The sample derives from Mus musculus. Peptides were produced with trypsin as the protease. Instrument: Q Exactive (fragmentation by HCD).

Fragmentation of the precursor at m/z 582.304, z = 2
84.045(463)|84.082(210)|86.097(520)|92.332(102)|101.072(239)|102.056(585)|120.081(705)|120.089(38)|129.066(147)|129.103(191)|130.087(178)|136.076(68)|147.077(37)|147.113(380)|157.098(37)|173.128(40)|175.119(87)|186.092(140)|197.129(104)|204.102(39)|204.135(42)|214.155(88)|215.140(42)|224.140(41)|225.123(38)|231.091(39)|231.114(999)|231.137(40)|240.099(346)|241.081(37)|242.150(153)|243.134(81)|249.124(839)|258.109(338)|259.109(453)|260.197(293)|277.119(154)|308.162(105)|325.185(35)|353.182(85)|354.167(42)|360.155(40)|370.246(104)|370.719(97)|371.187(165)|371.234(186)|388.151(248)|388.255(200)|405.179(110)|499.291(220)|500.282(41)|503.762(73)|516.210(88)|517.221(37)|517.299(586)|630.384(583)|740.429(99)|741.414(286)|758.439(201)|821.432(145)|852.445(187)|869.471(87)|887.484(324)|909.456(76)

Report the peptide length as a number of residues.
9 residues in total.

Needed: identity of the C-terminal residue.
Lysine, written K.

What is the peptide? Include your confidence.
  EFEQIEQLK: firm

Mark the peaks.
84.045 = Imm-E-H2O, 84.082 = Imm-K-NH3, 86.097 = Imm-L/I, 101.072 = Imm-Q, 102.056 = a1+, 120.081 = Imm-F, 129.103 = y1-H2O+, 130.087 = y1-NH3+, 147.113 = y1+, 214.155 = internal-QI-CO, 215.140 = internal-IE-CO, 225.123 = internal-IE-H2O, 240.099 = internal-EQ-H2O, 242.150 = internal-QI, 243.134 = internal-IE, 249.124 = a2+, 258.109 = internal-EQ, 259.109 = b2-H2O+, 260.197 = y2+, 277.119 = b2+, 370.246 = y3-H2O+, 370.719 = y6-H2O++, 371.234 = y3-NH3+, 388.151 = b3-H2O+, 388.255 = y3+, 405.179 = internal-FEQ, 499.291 = y4-H2O+, 516.210 = b4-H2O+, 517.299 = y4+, 630.384 = y5+, 740.429 = y6-H2O+, 741.414 = y6-NH3+, 758.439 = y6+, 869.471 = y7-H2O+, 887.484 = y7+